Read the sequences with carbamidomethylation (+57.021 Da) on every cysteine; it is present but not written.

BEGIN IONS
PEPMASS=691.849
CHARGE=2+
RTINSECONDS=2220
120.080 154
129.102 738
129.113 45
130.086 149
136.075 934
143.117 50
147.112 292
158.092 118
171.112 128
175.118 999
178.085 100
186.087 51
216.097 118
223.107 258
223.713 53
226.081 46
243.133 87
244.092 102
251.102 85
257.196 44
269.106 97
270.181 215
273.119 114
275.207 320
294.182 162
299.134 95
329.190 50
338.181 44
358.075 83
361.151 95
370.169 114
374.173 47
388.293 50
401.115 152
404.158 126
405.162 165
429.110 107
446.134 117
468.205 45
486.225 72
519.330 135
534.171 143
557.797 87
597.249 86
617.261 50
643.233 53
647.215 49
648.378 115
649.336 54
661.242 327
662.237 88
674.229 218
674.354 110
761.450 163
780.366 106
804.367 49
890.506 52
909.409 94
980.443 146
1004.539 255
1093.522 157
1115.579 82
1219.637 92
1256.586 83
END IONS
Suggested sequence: YSQNELEMIKK
Confidence: 99%
Alternative assignments: none close
PTMs: none
Formula: C60H99N15O20S
Calculated monoisotopic mass: 1381.6912 Da
Intensity explained: 42%
Bonds covered: 10 of 10
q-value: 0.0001
What each peak is:
y1+: 147.112
y2+: 275.207
y3+: 388.293
y4+: 519.330
y5+: 648.378
y6+: 761.450
y7+: 890.506
y8+: 1004.539
y10+: 1219.637
b2+: 251.102
y1-H2O+: 129.102
y1-NH3+: 130.086
y2-H2O+: 257.196
y9-NH3+: 1115.579
y9-H2O++: 557.797
b3-H2O+: 361.151
a2+: 223.107
LEM internal: 374.173
Imm-Y: 136.075

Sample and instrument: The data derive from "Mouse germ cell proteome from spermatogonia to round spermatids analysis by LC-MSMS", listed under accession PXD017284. This one is from Mus musculus. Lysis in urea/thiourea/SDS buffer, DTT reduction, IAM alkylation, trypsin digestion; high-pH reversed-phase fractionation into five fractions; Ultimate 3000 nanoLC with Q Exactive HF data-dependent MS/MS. The sample: material: male germ cells; fraction: fraction 2. The digesting enzyme was trypsin. Fragmentation by HCD; spectra measured on Q Exactive HF.